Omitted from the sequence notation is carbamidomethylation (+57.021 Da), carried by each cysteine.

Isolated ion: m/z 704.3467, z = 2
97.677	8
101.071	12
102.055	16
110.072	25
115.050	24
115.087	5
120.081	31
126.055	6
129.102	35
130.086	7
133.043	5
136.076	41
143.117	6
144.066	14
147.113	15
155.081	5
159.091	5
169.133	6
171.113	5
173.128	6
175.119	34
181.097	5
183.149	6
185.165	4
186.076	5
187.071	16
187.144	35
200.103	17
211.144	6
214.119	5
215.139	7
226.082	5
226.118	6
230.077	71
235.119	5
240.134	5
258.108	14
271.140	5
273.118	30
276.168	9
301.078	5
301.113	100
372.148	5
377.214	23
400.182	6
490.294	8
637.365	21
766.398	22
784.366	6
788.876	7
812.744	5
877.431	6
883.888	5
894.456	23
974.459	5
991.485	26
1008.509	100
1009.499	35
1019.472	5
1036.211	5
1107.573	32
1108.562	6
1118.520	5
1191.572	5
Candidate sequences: {"[Carbamyl]-ADAVNQEFLTTR": 0.99}
Molecular formula: C59H94N18O22 | Precursor error: -0.1 ppm | Explained intensity: 66% | Cleavages seen: 11 of 11 | Order taken from the database: none
Peak assignments: [(101.071, "Imm-Q"), (102.055, "Imm-E"), (115.050, "b1"), (120.081, "Imm-F"), (143.117, "AV-CO internal"), (171.113, "AV internal"), (175.119, "y1"), (187.071, "DA internal"), (187.144, "LT-CO internal"), (214.119, "VN internal"), (215.139, "LT internal"), (230.077, "b2"), (258.108, "QE internal"), (273.118, "a3"), (276.168, "y2"), (301.113, "b3"), (372.148, "NQE internal"), (377.214, "y3"), (400.182, "b4"), (490.294, "y4"), (637.365, "y5"), (766.398, "y6"), (877.431, "y7-NH3"), (894.456, "y7"), (991.485, "y8-NH3"), (1008.509, "y8"), (1107.573, "y9")]

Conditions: This one is from Homo sapiens. The sample: material: saphenous vein tissue; clinical group: normal saphenous vein; extract: 4 M guanidine hydrochloride extract. The technique used to fragment the peptides was HCD.